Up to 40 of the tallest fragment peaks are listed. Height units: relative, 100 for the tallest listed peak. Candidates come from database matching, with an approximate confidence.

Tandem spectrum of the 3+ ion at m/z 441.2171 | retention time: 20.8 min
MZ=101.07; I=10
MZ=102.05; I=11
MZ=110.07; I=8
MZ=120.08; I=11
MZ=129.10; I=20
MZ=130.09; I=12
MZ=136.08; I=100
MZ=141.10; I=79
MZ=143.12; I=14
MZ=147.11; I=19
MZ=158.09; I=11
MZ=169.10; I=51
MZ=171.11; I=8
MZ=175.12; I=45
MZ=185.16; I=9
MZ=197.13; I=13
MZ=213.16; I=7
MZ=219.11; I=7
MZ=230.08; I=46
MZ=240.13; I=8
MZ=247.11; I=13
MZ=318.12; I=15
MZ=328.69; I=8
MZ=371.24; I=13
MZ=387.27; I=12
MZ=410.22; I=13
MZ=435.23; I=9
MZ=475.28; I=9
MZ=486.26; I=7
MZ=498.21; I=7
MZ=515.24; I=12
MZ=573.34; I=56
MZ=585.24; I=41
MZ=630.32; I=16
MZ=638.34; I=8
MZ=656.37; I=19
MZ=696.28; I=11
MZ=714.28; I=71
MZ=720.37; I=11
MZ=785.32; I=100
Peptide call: KEQELGSDLM(ox)R - 90%
Formula: C53H92N16O21S
Monoisotopic mass: 1320.6344 Da
Precursor mass error: -3.7 ppm
Explained intensity: 15%
Backbone bonds with an ion: 3 of 10
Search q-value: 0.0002
Residues the ladder does not order: K1-E4, L5-D8, L9-M10
Ions assigned: 175.12 [y1]; 435.23 [y3]; 515.24 [b4]; 158.09 [y1-17]; 371.24 [y3-64]; 630.32 [y6-64]; 240.13 [b2-18]; 498.21 [b4-17]; 101.07 [imm Q]; 102.05 [imm E]

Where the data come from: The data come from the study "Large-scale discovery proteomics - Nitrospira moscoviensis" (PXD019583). Species sampled: Nitrospira moscoviensis. Recorded for this sample: run type: fraction series; strain: M-1; genome: NZ_CP011801.1; material: cells; medium: NOB mineral salts medium with nitrite; setting: membrane bioreactor, steady state; extract: soluble protein fraction, high pH reversed-phase fractionated; fraction: high pH fraction 2. Enzyme used for proteolysis: trypsin. MS/MS acquired on Q Exactive.